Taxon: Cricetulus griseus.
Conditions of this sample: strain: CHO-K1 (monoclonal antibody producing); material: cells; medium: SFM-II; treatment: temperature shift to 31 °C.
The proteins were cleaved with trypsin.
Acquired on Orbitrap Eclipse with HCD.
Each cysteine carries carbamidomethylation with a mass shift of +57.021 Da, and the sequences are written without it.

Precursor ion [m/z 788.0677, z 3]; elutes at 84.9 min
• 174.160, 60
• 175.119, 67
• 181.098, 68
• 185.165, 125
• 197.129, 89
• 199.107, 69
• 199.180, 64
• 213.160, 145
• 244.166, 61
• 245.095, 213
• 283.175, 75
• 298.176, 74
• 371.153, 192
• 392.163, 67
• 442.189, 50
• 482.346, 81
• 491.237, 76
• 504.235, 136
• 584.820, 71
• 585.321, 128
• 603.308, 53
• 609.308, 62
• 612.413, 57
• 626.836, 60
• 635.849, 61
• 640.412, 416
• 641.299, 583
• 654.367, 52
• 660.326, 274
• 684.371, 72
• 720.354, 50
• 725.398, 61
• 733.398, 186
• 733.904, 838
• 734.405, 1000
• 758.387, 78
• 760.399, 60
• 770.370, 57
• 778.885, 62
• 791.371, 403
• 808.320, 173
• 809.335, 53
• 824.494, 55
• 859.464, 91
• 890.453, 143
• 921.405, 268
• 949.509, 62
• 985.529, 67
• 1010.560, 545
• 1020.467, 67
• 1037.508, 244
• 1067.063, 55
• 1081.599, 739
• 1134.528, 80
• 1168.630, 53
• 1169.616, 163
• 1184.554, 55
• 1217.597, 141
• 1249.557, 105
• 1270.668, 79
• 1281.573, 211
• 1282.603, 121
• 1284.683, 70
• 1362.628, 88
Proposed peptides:
1. RVIISAPSADAPM[+15.9949]FVMGVNQDK [0.99]
Monoisotopic mass: 2361.1821 Da
Intensity explained: 44%
Bond coverage: 12 of 21
Stretches of unproven order: R1-I4, S5-A6, P7-S8, A9-D10, N19-K22
Fragment annotation: int. PSAD at 371.153; int. PM[+15.9949]F at 392.163; int. PSADA at 442.189; b4 at 482.346; y4 at 504.235; y5 at 603.308; b6 at 640.412; y11^2 at 641.299; y6 at 660.326; y7 at 791.371; b8 at 824.494; y8 at 890.453; b10 at 1010.560; y9-NH3 at 1020.467; y9 at 1037.508; b11 at 1081.599; y10 at 1184.554; y11-CH4SO at 1217.597; y11 at 1281.573